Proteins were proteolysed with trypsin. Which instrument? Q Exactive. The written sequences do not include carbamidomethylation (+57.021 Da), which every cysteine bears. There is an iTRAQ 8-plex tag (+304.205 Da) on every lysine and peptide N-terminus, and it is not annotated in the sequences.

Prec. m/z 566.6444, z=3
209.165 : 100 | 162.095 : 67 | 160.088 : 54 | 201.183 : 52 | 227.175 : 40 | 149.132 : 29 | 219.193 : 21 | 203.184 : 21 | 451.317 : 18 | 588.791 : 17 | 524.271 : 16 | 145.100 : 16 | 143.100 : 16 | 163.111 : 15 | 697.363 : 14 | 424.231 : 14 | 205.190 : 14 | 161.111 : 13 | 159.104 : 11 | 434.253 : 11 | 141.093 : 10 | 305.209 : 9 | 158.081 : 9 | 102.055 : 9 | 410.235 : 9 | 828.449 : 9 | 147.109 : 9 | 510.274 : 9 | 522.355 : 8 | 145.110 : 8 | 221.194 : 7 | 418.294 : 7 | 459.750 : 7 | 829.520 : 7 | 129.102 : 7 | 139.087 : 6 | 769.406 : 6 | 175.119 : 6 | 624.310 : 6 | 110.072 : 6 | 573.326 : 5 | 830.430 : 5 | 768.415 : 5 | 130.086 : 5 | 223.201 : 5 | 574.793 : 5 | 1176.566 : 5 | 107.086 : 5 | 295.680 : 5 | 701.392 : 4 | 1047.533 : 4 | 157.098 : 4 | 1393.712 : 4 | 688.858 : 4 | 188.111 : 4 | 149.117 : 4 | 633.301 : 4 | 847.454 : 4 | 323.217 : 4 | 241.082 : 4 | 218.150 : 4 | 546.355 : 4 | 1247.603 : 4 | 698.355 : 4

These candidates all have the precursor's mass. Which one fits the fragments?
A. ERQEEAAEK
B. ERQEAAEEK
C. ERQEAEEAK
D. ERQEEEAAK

It is C, ERQEAEEAK. Matched ions (b and y): 9 for A, 8 for B, 13 for C and 10 for D.

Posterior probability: 99%
Labelled peaks: y1 at 451.317, y2 at 522.355, b1 at 434.253, b2++ at 295.680, b4 at 847.454, b4++ at 424.231, b5++ at 459.750, b6 at 1047.533, b6++ at 524.271, b7 at 1176.566, b7++ at 588.791, b8 at 1247.603, b8++ at 624.310, b2-NH3 at 573.326, b3-NH3 at 701.392, b4-NH3 at 830.430, immonium E at 102.055